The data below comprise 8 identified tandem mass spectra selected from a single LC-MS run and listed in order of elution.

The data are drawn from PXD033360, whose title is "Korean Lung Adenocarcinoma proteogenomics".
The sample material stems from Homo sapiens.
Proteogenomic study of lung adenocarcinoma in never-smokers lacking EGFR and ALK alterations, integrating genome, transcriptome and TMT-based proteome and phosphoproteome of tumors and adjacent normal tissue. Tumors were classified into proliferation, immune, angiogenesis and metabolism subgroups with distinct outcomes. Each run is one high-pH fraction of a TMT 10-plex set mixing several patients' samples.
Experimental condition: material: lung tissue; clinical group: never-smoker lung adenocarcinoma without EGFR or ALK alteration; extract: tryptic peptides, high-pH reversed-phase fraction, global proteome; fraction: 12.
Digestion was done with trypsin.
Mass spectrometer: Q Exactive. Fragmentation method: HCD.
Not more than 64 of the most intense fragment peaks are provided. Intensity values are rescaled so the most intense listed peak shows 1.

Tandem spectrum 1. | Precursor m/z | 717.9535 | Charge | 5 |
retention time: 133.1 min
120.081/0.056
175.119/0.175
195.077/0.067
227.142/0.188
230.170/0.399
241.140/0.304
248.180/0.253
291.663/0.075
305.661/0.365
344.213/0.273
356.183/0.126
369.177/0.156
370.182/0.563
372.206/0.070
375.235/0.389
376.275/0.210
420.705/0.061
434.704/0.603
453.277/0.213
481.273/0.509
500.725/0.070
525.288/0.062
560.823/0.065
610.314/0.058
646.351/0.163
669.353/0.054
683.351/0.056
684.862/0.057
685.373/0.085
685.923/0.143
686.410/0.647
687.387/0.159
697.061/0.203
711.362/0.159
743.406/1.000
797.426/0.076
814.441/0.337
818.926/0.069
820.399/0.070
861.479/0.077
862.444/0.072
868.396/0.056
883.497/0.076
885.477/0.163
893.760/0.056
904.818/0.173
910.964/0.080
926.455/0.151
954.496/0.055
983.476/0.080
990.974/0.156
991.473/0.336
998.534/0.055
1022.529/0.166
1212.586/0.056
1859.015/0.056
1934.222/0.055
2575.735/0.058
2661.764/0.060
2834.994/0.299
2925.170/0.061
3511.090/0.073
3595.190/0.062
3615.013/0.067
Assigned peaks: y1 at 175.119 | y3 at 375.235 | y6 at 646.351 | y7 at 743.406 | y7^2 at 372.206 | y8 at 814.441 | y9 at 885.477 | b1 at 344.213 | b2 at 481.273 | b2^2 at 241.140 | b3 at 610.314 | b3^2 at 305.661 | b4^2 at 370.182 | b5 at 868.396 | b5^2 at 434.704 | b15^2 at 926.455 | b16^2 at 990.974 | y10-NH3 at 983.476 | y12-CH4SO at 1212.586 | a2 at 453.277 | internal PGVD at 369.177 | tag ion at 230.170 | b16^2 isotope at 991.473
Top candidate: (tmt)-NHEEEMNALRGQVGGEINVEM(ox)DAAPGVDLSR with an M+3 precursor (0.85)
Backbone bonds with an ion: 13 of 30
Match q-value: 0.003
Precursor neutral mass: 3584.731 Da (M+3 peak)

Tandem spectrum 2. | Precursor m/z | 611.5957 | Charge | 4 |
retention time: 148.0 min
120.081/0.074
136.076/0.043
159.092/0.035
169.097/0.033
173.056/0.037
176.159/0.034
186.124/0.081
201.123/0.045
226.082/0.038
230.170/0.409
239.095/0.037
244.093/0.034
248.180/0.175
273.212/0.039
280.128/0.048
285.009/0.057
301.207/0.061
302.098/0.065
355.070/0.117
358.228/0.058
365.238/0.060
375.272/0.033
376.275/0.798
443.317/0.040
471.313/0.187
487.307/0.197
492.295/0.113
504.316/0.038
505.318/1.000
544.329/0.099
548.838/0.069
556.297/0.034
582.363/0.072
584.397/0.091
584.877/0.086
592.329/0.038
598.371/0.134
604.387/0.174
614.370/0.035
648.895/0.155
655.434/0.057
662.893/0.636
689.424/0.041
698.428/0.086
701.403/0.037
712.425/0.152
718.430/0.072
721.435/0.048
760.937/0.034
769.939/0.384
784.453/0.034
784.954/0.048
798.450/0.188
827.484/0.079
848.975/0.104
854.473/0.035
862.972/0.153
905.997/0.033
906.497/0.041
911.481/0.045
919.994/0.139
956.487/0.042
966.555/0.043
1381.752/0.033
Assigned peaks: y1 at 376.275 | y2 at 505.318 | y3 at 604.387 | y4 at 718.430 | b1 at 301.207 | b2 at 358.228 | b3 at 471.313 | b4 at 584.397 | b5 at 655.434 | b7 at 827.484 | b8^2 at 492.295 | b9^2 at 548.838 | b10^2 at 598.371 | b11^2 at 662.893 | b12^2 at 712.425 | b13^2 at 769.939 | b14^2 at 798.450 | b15^2 at 862.972 | b16^2 at 919.994 | y2-H2O at 487.307 | y4-NH3 at 701.403 | b8-NH3 at 966.555 | b13-H2O^2 at 760.937 | b16-NH3^2 at 911.481 | a1 at 273.212 | a3 at 443.317 | internal GD at 173.056 | internal EN-H2O at 226.082 | internal EN at 244.093 | internal N(deam)GE at 302.098 | tag ion at 230.170
Top candidate: (tmt)-AGLLAGDRLVEVN(deam)GENVEK(tmt) with an M+1 precursor (0.90)
Backbone bonds with an ion: 17 of 18
Precursor neutral mass: 2442.354 Da (M+1 peak)

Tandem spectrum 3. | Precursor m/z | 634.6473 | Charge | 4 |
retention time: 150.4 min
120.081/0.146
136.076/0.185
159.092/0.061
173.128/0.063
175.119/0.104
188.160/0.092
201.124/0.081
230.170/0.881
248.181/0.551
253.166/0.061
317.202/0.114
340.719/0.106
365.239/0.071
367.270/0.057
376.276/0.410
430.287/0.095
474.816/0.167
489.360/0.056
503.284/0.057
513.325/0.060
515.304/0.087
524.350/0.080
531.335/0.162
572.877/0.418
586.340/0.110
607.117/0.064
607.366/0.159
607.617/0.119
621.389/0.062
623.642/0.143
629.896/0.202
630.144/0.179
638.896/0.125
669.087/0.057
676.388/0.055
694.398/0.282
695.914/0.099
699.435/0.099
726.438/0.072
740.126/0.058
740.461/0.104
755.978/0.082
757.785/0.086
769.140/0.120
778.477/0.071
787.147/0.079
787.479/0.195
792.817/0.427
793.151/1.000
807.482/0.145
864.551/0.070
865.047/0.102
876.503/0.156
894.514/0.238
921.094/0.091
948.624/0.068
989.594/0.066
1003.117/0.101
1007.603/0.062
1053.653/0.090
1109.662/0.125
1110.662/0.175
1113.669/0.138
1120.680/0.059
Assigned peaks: y1 at 376.276 | y2^2 at 367.270 | y4 at 948.624 | y4^2 at 474.816 | y5^2 at 524.350 | y6^2 at 572.877 | y7^2 at 629.896 | y11^2 at 864.551 | y12^2 at 921.094 | y15^3 at 740.126 | b1 at 317.202 | b2 at 430.287 | b3 at 531.335 | b4 at 694.398 | b5 at 807.482 | b6 at 894.514 | b7 at 1007.603 | b8 at 1120.680 | b9^2 at 638.896 | b10^2 at 695.914 | y7-NH3^2 at 621.389 | y8-NH3^2 at 699.435 | y9-NH3^2 at 755.978 | b3-H2O at 513.325 | b4-H2O at 676.388 | b6-H2O at 876.503 | b7-H2O at 989.594 | precursor-NH3^4 at 630.144 | Y immonium at 136.076 | tag ion at 230.170 | y15^3 isotope at 740.461 | y11^2 isotope at 865.047
Top candidate: (tmt)-SLTYLSILRNPVTNK(tmt)K(tmt) with an M+1 precursor (0.99)
Backbone bonds with an ion: 14 of 15
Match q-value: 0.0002
Precursor neutral mass: 2534.560 Da (M+1 peak)

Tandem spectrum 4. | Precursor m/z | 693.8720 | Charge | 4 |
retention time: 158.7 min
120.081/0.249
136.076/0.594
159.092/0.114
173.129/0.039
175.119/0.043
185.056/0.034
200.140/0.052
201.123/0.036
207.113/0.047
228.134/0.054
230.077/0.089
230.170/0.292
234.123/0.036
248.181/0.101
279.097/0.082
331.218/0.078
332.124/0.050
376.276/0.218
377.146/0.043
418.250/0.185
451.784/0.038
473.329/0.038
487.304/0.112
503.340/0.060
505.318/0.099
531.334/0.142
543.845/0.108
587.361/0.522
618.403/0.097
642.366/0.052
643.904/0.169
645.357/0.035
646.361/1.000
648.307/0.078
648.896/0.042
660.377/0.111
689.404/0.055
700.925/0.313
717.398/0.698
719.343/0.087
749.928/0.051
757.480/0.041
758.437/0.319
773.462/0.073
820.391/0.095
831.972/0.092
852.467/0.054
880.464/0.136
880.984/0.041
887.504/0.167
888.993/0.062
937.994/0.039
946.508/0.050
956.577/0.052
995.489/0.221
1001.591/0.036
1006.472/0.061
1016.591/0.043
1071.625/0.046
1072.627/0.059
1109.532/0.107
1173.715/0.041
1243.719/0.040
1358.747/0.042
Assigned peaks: y1 at 376.276 | y2 at 505.318 | y3 at 618.403 | y5^2 at 451.784 | y6^2 at 487.304 | y7^2 at 543.845 | y8 at 1173.715 | y8^2 at 587.361 | y9^2 at 643.904 | y10^2 at 700.925 | y11^2 at 758.437 | y12^2 at 831.972 | y13^2 at 888.993 | y14^2 at 946.508 | b1 at 331.218 | b2 at 418.250 | b3 at 531.334 | b4 at 646.361 | b5 at 717.398 | b6 at 880.464 | b7 at 995.489 | b8 at 1109.532 | y4-NH3 at 757.480 | y6-NH3 at 956.577 | y11-NH3^2 at 749.928 | y14-NH3^2 at 937.994 | a3 at 503.340 | a5 at 689.404 | a6 at 852.467 | internal SI-CO at 173.129 | internal NI-CO at 200.140 | internal SI at 201.123 | internal NI at 228.134 | internal DN at 230.077 | internal YD at 279.097 | internal DNF at 377.146 | F immonium at 120.081 | Y immonium at 136.076 | tag ion at 230.170
Top candidate: (tmt)-TSIDAYDNFDNISLAQRLEK(tmt) with an M+1 precursor (0.99)
Backbone bonds with an ion: 18 of 19
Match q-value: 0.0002
Precursor neutral mass: 2771.459 Da (M+1 peak)

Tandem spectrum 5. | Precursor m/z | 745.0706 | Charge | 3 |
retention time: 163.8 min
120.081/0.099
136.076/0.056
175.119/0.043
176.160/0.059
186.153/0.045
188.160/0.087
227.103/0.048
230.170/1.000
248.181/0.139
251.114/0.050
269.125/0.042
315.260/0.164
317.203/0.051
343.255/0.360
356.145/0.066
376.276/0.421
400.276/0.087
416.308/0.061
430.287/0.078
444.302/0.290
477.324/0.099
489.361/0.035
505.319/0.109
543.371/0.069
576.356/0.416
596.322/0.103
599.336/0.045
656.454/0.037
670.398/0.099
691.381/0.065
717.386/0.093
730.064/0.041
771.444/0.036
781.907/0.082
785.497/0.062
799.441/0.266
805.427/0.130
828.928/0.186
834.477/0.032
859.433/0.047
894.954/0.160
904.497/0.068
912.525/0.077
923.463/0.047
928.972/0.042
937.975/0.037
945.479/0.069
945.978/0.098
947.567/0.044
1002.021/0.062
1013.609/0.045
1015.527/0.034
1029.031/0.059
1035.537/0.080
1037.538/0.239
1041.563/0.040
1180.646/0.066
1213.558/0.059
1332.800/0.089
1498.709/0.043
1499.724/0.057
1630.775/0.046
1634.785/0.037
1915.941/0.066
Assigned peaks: y1 at 376.276 | y2 at 505.319 | y3 at 576.356 | y4 at 691.381 | y5 at 805.427 | y6 at 904.497 | y7 at 1035.537 | y8^2 at 596.322 | y10^2 at 717.386 | y11^2 at 781.907 | y13^2 at 894.954 | y14^2 at 945.479 | b1 at 343.255 | b2 at 444.302 | b4 at 670.398 | b5 at 799.441 | b6 at 912.525 | b7 at 1041.563 | b8^2 at 599.336 | b12^2 at 828.928 | b14^2 at 928.972 | b8-NH3 at 1180.646 | a1 at 315.260 | a2 at 416.308 | a5 at 771.444 | internal PE at 227.103 | internal PEE at 356.145 | tag ion at 230.170 | y14^2 isotope at 945.978
Top candidate: (tmt)-LTPEEIERMVNDAEK(tmt) with an M+1 precursor (0.99)
Backbone bonds with an ion: 13 of 14
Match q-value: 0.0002
Precursor neutral mass: 2232.190 Da (M+1 peak)

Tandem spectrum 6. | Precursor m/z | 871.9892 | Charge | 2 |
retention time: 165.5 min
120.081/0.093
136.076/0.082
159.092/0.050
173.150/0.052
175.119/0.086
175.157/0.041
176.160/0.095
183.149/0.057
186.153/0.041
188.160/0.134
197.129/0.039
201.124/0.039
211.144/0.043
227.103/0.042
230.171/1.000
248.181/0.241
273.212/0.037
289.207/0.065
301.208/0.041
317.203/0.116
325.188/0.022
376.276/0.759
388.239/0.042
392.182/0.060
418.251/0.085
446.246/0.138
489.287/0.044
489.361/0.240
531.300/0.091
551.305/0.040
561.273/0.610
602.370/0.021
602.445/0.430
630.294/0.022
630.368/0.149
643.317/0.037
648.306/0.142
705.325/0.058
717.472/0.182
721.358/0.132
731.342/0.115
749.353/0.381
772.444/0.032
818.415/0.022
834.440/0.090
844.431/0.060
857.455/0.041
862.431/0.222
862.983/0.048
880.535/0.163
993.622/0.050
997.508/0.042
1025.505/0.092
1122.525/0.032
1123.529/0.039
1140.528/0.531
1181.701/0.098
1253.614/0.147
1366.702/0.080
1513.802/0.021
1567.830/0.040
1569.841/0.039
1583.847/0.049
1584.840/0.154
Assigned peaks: y1 at 376.276 | y2 at 489.361 | y3 at 602.445 | y4 at 717.472 | y5 at 880.535 | y6 at 993.622 | y8 at 1181.701 | b1 at 317.203 | b2 at 446.246 | b3 at 561.273 | b4 at 648.306 | b5 at 749.353 | b6 at 862.431 | b7 at 1025.505 | b8 at 1140.528 | b9 at 1253.614 | b10 at 1366.702 | b4-H2O at 630.294 | b5-H2O at 731.342 | b6-H2O at 844.431 | b8-H2O at 1122.525 | a1 at 289.207 | a2 at 418.251 | a5 at 721.358 | a6 at 834.440 | a7 at 997.508 | internal IYD at 392.182 | Y immonium at 136.076 | tag ion at 230.171 | b8-H2O isotope at 1123.529
Top candidate: (tmt)-SEDSTIYDLLK(tmt) with an M+1 precursor (0.99)
Backbone bonds with an ion: 10 of 10
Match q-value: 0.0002
Precursor neutral mass: 1741.964 Da (M+1 peak)

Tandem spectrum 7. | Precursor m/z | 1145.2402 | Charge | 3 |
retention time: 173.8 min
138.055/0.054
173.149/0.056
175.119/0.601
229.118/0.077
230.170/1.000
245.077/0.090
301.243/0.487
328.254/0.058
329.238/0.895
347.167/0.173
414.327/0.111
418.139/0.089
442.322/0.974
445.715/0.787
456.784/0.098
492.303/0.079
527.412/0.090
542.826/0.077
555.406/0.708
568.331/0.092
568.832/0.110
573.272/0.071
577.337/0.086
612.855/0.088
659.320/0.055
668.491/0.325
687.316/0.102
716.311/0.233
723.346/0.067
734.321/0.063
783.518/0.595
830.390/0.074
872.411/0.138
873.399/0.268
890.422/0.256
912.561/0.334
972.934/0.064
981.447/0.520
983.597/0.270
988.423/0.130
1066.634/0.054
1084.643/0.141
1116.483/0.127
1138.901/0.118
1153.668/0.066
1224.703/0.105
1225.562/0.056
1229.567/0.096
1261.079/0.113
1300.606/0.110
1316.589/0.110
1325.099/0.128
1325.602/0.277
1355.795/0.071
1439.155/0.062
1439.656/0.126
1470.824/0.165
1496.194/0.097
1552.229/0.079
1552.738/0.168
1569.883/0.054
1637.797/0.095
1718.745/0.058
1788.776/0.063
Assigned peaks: y1 at 175.119 | y3 at 347.167 | y7 at 890.422 | y7^2 at 445.715 | y11^2 at 659.320 | y12^2 at 723.346 | y16^2 at 981.447 | y23^2 at 1325.099 | y25^2 at 1439.155 | y27^2 at 1552.229 | b1 at 329.238 | b2 at 442.322 | b3 at 555.406 | b4 at 668.491 | b5 at 783.518 | b6 at 912.561 | b7 at 983.597 | b8 at 1084.643 | b11 at 1355.795 | b12 at 1470.824 | b13 at 1569.883 | y5-NH3 at 573.272 | y6-NH3 at 687.316 | y7-H2O at 872.411 | y7-NH3 at 873.399 | y8-NH3 at 988.423 | y9-NH3 at 1116.483 | y10-NH3 at 1229.567 | y11-NH3 at 1300.606 | y16-NH3^2 at 972.934 | y23-NH3^2 at 1316.589 | b8-H2O at 1066.634 | b9-H2O at 1153.668 | b10-H2O at 1224.703 | a1 at 301.243 | a2 at 414.327 | a3 at 527.412 | precursor-NH3^3 at 1138.901 | internal LD at 229.118 | internal DE at 245.077 | internal QC(cam)E at 418.139 | tag ion at 230.170 | y23^2 isotope at 1325.602 | y25^2 isotope at 1439.656 | y27^2 isotope at 1552.738
Top candidate: (tmt)-VLILDEATSALDVQC(cam)EQALQDWNSRGDR with an M+2 precursor (0.98)
Backbone bonds with an ion: 16 of 27
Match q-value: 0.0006
Precursor neutral mass: 3432.699 Da (M+2 peak)

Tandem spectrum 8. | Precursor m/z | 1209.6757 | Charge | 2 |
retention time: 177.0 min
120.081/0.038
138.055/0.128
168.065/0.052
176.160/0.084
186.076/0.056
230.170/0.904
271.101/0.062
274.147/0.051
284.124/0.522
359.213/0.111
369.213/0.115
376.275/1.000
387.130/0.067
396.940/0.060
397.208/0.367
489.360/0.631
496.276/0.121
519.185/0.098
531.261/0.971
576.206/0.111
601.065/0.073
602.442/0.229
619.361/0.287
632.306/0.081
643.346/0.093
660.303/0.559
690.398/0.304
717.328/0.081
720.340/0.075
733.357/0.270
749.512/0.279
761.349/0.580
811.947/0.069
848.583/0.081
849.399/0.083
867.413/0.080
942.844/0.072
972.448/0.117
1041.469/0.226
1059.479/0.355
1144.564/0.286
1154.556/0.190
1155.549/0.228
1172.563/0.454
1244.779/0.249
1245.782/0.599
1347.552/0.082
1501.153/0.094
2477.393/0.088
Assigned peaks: y1 at 376.275 | y2 at 489.360 | y3 at 602.442 | y4 at 749.512 | y5 at 848.583 | y9 at 1244.779 | b1 at 359.213 | b3 at 531.261 | b4 at 660.303 | b5 at 761.349 | b7 at 972.448 | b8 at 1059.479 | b9 at 1172.563 | b8-H2O at 1041.469 | b9-H2O at 1154.556 | a4 at 632.306 | a5 at 733.357 | a9 at 1144.564 | internal PAD at 284.124 | internal SIPA at 369.213 | internal IPAD at 397.208 | internal PADIV at 496.276 | internal PADIVF at 643.346 | F immonium at 120.081 | tag ion at 230.170 | y9 isotope at 1245.782
Top candidate: (tmt)-EGDETPNSIPADIVFIIK(tmt) with an M+2 precursor (0.99)
Backbone bonds with an ion: 12 of 17
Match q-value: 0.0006
Precursor neutral mass: 2417.337 Da (M+2 peak)